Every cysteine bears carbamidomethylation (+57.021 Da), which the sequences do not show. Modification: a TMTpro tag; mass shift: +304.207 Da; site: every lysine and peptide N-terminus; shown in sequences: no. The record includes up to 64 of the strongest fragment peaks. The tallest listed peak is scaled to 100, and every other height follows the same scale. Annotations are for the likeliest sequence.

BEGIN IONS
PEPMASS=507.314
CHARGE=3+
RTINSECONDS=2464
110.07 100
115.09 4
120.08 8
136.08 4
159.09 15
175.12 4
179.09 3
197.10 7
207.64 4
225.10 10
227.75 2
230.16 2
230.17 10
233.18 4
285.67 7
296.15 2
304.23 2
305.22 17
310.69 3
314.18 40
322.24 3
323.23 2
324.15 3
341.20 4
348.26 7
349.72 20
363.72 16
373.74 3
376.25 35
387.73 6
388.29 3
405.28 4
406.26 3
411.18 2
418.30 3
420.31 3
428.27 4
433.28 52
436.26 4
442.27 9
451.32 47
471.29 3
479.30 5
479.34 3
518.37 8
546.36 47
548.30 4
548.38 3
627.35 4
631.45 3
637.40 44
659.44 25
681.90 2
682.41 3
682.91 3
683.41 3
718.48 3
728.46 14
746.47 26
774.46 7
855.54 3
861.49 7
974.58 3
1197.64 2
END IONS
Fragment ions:
* 110.07 = Imm-H
* 159.09 = Imm-W
* 197.10 = internal SH-CO
* 225.10 = internal SH
* 296.15 = internal HW-CO
* 305.22 = intact tag
* 310.69 = y2-NH3 2+
* 324.15 = internal HW
* 387.73 = y3 2+
* 405.28 = a1
* 411.18 = internal SHW
* 433.28 = b1
* 442.27 = b5 2+
* 451.32 = y1
* 518.37 = a2
* 546.36 = b2
* 631.45 = a3
* 637.40 = y2
* 659.44 = b3
* 718.48 = a4
* 728.46 = b4-H2O
* 746.47 = b4
* 774.46 = y3
* 861.49 = y4
* 974.58 = y5
First choice: QIISHWK
Confidence: 90%
Alternative assignments: QLISHWK (confidence 5%)
PTMs: only the fixed ones
Chemical formula: C59[13C]14H116N14[15N]4O16
Bonds covered: 6 of 6
Precursor neutral mass: 1518.920 Da
Residues whose order the peaks leave open: none

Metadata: Organism(s): Homo sapiens. For digestion, trypsin was used. The fragments were produced by HCD.